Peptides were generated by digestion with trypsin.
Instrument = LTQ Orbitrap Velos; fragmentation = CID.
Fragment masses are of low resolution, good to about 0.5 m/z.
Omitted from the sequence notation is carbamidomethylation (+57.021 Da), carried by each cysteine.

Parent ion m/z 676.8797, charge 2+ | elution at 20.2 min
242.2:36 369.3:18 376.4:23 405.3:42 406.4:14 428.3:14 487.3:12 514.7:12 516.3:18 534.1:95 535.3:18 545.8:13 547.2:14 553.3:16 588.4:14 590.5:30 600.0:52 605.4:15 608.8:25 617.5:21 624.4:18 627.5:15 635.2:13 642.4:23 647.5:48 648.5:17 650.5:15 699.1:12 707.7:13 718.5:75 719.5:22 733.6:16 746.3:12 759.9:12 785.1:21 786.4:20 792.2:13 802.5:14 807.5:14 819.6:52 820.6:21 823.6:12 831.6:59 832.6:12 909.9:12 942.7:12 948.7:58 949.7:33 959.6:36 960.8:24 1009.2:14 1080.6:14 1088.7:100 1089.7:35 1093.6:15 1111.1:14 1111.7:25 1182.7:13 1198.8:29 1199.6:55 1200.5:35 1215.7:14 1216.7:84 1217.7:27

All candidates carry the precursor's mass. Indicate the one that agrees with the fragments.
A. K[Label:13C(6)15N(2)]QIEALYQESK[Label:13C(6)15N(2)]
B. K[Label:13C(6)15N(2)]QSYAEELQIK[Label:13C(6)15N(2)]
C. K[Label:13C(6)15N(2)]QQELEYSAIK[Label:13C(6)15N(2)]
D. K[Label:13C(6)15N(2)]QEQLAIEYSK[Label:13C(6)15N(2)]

D
The b and y ions that match come to 7 for A, 5 for B, 9 for C and 16 for D.

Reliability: very high
Annotation:
242.2	y2
405.3	y3
647.5	y5
718.5	y6
831.6	y7
959.6	y8
1088.7	y9
1216.7	y10
819.6	b7
948.7	b8
1111.7	b9
1198.8	b10
516.3	y4-H2O
617.5	b5-H2O
802.5	b7-NH3
1093.6	b9-H2O
600.0	b10++ or y10-H2O++
406.4	y3 isotope
648.5	y5 isotope
719.5	y6 isotope
820.6	b7 isotope
832.6	y7 isotope
949.7	b8 isotope
960.8	y8 isotope
1089.7	y9 isotope
1217.7	y10 isotope